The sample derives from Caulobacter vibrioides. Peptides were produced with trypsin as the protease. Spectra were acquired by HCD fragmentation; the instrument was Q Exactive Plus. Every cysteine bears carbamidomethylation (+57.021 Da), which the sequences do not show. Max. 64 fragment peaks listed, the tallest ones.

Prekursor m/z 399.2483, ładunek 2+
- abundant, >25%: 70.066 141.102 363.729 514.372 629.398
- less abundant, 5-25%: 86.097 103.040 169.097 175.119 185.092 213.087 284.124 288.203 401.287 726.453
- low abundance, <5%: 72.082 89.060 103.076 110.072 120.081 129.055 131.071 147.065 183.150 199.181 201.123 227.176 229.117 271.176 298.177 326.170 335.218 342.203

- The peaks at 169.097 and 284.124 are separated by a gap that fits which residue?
  Taking the difference yields 115.027, in agreement with aspartate (D), residue mass 115.027.

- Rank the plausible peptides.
  * APDIIIR - confident, 99%

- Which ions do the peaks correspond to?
  * 70.066 = immonium P
* 86.097 = immonium L/I
* 141.102 = a2
* 169.097 = b2
* 175.119 = y1
* 185.092 = int PD-CO
* 199.181 = int II-CO
* 201.123 = int DI-CO
* 213.087 = int PD
* 227.176 = int II
* 229.117 = int DI
* 271.176 = y2-NH3
* 284.124 = b3
* 288.203 = y2
* 326.170 = int PDI
* 342.203 = int DII
* 363.729 = y6++
* 401.287 = y3
* 514.372 = y4
* 629.398 = y5
* 726.453 = y6

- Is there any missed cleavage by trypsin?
  None present.

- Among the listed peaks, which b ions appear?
  b2 and b3.